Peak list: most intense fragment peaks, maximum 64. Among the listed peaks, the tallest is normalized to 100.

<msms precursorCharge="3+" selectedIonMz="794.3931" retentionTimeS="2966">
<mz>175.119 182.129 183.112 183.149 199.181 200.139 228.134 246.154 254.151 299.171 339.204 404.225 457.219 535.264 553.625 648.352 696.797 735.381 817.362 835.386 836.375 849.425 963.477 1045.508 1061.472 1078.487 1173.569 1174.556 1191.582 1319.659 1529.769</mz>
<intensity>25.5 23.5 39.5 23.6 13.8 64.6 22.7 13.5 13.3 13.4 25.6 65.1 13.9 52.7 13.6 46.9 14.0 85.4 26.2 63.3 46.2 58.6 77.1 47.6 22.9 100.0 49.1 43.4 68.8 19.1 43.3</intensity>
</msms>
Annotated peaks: 1078.487 y10, 735.381 y7, 963.477 y9, 1191.582 y11, 404.225 y4, 200.139 a2, 835.386 b8-NH3, 849.425 y8, 535.264 y5, 1173.569 b11-NH3, 1045.508 b10-NH3, 648.352 y6, 1174.556 y11-NH3, 1529.769 y14, 339.204 internal PIQ, 175.119 y1, 1061.472 y10-NH3, 228.134 b2, 246.154 y2, 299.171 b3
Proposed peptides:
- QVAPMHSTPIQLDNNSLMSAAR (almost certain)
Modified residues: none
Calculated mass: 2380.1627 Da
Cleavages seen: 13 of 21
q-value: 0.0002
Measured neutral mass: 2380.157 Da

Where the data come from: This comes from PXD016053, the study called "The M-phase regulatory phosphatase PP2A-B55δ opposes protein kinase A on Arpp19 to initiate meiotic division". Sample from Xenopus laevis. Cleaved with trypsin. Measured on Q Exactive Plus.